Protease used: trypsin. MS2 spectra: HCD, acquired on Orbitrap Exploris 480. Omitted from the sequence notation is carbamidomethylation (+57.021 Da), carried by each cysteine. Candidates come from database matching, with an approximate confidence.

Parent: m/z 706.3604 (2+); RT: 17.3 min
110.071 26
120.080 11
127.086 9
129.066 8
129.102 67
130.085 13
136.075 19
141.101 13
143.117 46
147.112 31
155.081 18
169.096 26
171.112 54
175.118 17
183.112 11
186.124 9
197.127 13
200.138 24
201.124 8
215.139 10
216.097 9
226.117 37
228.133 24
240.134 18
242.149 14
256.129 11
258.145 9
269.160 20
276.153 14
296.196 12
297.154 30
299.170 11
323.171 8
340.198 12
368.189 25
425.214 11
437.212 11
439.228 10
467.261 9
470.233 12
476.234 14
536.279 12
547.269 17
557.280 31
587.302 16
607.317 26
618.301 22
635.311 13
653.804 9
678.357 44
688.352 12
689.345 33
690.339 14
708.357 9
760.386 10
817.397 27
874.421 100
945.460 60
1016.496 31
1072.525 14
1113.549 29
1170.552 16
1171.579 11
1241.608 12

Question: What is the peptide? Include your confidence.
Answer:
1. AVAGPAAGGAAAAAEEK - secure

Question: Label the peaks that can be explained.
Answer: y1 (147.112); y2 (276.153); y4 (476.234); y5 (547.269); y6 (618.301); y7 (689.345); y8 (760.386); y9 (817.397); y10 (874.421); y11 (945.460); y12 (1016.496); y13 (1113.549); y13^2 (557.280); y15 (1241.608); b2 (171.112); b3 (242.149); b4 (299.170); b6 (467.261); y1-18 (129.102); y1-17 (130.085); y2-18 (258.145); a2 (143.117); GP-28 internal (127.086); AG internal (129.066); PA-28 internal (141.101); GP internal (155.081); PA internal (169.096); AGP internal (226.117); VAG internal (228.133); PAA internal (240.134); AGPA internal (297.154); PAAGGA internal (425.214)